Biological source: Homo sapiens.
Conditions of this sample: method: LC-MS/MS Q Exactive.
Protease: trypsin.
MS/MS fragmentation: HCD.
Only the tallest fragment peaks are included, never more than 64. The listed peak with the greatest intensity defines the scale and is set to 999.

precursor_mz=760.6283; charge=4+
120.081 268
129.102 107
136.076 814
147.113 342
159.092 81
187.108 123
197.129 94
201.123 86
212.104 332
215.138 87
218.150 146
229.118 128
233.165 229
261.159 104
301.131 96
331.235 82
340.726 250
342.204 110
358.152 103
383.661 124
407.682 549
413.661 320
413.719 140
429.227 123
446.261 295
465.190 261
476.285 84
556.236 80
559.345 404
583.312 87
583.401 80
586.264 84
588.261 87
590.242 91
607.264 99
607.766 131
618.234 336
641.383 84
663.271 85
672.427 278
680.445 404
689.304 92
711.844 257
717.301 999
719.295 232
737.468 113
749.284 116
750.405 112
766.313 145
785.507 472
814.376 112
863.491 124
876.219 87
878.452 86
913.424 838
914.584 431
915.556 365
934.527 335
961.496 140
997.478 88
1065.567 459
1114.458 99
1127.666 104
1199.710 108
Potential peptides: {"MADHYVPVPGGPNNNN[+0.9840]YANVELILDIAK": "very low", "MADHYVPVPGGPN[+0.9840]NNNYANVELILDIAK": "very low", "MADHYVPVPGGPNNN[+0.9840]NYANVELILDIAK": "very low", "MADHYVPVPGGPNN[+0.9840]NNYANVELILDIAK": "very low"}
Protein match: Acetyl-CoA carboxylase 1 (ACACA, Q13085)
Residues: 171-198
Protein's organism: Homo sapiens
Identified fragments under the best match:
m/z 147.113: y1 +K
m/z 218.150: y2 +A
m/z 331.235: y3 +I
m/z 446.261: y4 +D
m/z 559.345: y5 +L
m/z 672.427: y6 +I
m/z 785.507: y7 +L
m/z 1127.666: y10 +NVE
m/z 618.234: b5
m/z 717.301: b6 +V
m/z 407.682: b7^2 +P
m/z 913.424: b8 +V
m/z 129.102: y1-H2O
m/z 201.123: y2-NH3
m/z 590.242: a5
m/z 689.304: a6
m/z 197.129: internal VP
m/z 212.104: internal PN
m/z 229.118: internal VE
m/z 301.131: internal HY
m/z 342.204: internal VEL
m/z 136.076: imm. Y